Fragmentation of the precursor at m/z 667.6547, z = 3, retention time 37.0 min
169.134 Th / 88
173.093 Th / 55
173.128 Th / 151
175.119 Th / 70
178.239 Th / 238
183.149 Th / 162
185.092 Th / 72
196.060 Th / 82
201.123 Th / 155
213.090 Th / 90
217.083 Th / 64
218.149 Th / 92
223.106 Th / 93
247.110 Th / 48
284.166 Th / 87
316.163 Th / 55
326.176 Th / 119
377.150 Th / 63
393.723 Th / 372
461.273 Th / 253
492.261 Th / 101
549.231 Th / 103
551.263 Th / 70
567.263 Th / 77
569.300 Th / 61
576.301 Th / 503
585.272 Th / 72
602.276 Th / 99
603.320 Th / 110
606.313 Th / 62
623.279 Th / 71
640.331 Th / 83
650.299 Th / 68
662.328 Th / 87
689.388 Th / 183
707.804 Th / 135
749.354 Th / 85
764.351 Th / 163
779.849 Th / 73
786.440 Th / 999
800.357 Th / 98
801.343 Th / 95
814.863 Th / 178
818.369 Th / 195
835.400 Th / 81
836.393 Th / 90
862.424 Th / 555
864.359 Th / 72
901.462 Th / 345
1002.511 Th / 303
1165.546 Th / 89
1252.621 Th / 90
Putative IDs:
* VTTADNFSYTDPIDGSVAK (prob. 99%)
Chemical formula: C87H133N21O33; Monoisotopic mass: 1999.9375 Da; Bonds covered: 13 of 18; Protein: Uncharacterized protein (I4F81_012622, A0ACC3CJL4); Location: 492-510; Neutral mass: 1999.942 Da
Peaks accounted for:
internal-TA: 173.093
a2: 173.128
internal-DP-CO: 185.092
b2: 201.123
internal-DP: 213.090
internal-TD: 217.083
y2: 218.149
internal-DNF: 377.150
y8^2: 393.723
y5: 461.273
y16^3: 567.263
y6: 576.301
b6: 602.276
y7: 689.388
b7: 749.354
y8: 786.440
y15^2: 814.863
b8-H2O: 818.369
b8: 836.393
y9: 901.462
y10: 1002.511
y12: 1252.621

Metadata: Source species: Pyropia haitanensis. The study asks how the intertidal red alga Neoporphyra haitanensis responds at the protein level to desiccation and rehydration cycling. Thalli were air-dried to set relative water contents and then rehydrated. These runs compare fully hydrated thalli with thalli dried to 5% relative water content, using label-free proteomics. Recorded for this sample: material: thalli; treatment: desiccation to 5% relative water content. The protein sample was treated with trypsin for digestion. The spectra come from Orbitrap Fusion Lumos, and fragmentation was by HCD.